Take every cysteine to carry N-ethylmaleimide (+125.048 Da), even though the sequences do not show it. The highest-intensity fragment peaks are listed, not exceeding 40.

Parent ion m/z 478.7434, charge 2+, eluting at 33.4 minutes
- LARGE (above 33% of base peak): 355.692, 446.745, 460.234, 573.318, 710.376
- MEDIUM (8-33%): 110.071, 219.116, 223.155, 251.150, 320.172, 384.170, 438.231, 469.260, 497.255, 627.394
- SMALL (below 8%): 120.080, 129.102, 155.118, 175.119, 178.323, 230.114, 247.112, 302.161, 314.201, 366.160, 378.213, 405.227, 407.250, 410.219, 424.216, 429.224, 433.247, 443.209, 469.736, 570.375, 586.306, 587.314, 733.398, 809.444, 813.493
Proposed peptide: M[Oxidation]VHIPMGR
ID confidence: 99%
Also possible: nothing close
Elemental formula: C40H69N13O10S2 | Calculated monoisotopic mass: 955.4732 Da | Error: -1.0 ppm | Backbone bonds with an ion: 5 of 7 | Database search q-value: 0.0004 | Observed mass: 955.472 Da | Order taken from the database: P5-G7
Assigned peaks: 110.071 immonium H, 175.119 y1, 219.116 a2, 223.155 internal-HI-CO, 247.112 b2, 251.150 internal-HI, 320.172 b3-CH4SO, 355.692 y6++, 366.160 b3-H2O, 384.170 b3, 405.227 y7++, 443.209 y4-NH3, 446.745 precursor-CH4SO++, 460.234 y4, 469.260 a4, 469.736 precursor-H2O++, 497.255 b4, 573.318 y5, 710.376 y6, 809.444 y7

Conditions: The study covers Yarrowia lipolytica and Rhodotorula toruloides. The enzyme used for digestion was trypsin. The peptide ions were fragmented by HCD.